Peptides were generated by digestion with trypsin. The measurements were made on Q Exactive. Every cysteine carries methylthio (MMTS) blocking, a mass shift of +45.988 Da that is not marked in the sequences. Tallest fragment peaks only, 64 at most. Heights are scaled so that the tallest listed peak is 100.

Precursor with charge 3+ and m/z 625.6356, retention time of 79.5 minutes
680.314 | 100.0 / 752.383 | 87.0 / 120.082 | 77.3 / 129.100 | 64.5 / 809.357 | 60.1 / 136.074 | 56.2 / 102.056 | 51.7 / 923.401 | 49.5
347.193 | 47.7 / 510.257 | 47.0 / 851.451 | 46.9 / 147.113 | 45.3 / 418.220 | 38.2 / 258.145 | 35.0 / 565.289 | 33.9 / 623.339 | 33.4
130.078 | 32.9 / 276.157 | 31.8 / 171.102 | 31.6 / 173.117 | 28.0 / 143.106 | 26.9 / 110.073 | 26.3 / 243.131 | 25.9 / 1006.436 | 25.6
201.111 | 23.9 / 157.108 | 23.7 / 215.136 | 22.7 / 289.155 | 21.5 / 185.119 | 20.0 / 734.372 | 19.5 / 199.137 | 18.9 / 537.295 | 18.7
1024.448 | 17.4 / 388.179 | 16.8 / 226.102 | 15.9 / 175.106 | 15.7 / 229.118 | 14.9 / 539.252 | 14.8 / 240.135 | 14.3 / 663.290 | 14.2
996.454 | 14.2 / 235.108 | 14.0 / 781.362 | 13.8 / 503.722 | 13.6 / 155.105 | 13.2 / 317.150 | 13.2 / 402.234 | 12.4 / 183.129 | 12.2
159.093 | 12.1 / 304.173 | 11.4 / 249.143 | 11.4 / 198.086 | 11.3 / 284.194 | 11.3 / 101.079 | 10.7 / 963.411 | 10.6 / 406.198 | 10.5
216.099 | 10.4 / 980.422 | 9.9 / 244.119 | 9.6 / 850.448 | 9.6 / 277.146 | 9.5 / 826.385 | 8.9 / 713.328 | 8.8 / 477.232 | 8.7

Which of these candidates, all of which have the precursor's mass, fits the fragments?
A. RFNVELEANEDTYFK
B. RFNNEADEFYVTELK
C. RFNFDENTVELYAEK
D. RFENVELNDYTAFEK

RFNFDENTVELYAEK, listed as C.

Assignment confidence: 99%
Peak annotations: 147.113 is y1; 276.157 is y2; 347.193 is y3; 510.257 is y4; 623.339 is y5; 752.383 is y6; 851.451 is y7; 418.220 is b3; 565.289 is b4; 680.314 is b5; 809.357 is b6; 923.401 is b7; 1024.448 is b8; 258.145 is y2-18; 734.372 is y6-18; 663.290 is b5-17; 1006.436 is b8-18; 503.722 is b8-18^2; 537.295 is a4; 781.362 is a6; 996.454 is a8; 198.086 is NT-18 internal; 216.099 is NT internal; 229.118 is VE internal; 235.108 is YA internal; 406.198 is ELY internal; 477.232 is ELYA internal; 102.056 is imm E; 120.082 is imm F; 136.074 is imm Y